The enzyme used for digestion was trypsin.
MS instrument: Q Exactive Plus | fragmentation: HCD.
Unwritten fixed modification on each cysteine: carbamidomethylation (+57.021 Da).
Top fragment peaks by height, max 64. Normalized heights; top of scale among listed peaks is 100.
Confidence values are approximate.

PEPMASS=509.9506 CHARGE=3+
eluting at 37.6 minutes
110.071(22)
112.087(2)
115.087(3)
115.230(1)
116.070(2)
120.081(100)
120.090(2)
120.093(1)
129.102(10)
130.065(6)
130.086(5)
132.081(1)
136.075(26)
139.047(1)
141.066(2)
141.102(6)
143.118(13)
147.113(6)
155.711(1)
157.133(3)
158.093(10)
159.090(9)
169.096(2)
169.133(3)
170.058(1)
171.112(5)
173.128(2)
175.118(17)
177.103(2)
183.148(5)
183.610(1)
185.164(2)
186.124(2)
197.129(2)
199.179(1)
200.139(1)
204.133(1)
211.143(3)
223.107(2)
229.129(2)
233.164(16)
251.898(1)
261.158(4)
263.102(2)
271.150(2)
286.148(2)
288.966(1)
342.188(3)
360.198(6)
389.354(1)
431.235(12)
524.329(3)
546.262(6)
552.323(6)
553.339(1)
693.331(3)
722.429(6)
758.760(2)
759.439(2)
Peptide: NRAPIIGLFDAGGAR
Assignment confidence: 0.60
Runners-up: NRAPIIGIFDAGGAR [0.40]
The I/L forms fit the peaks equally well.
Observed mass: 1526.830 Da
Fragment matches (best match):
112.087: immonium R-NH3
120.081: immonium F
141.102: int AP-CO
143.118: int IG-CO
158.093: y(1)-NH3
169.096: int AP
171.112: int IG
175.118: y(1)
183.148: int PI-CO
211.143: int PI
229.129: y(2)-NH3
233.164: int LF-CO
261.158: int LF
263.102: int FD
271.150: b(2)
286.148: y(3)-NH3
342.188: b(3)
360.198: y(4)
431.235: y(5)
524.329: a(5)
546.262: y(6)
552.323: b(5)
693.331: y(7)
722.429: b(7)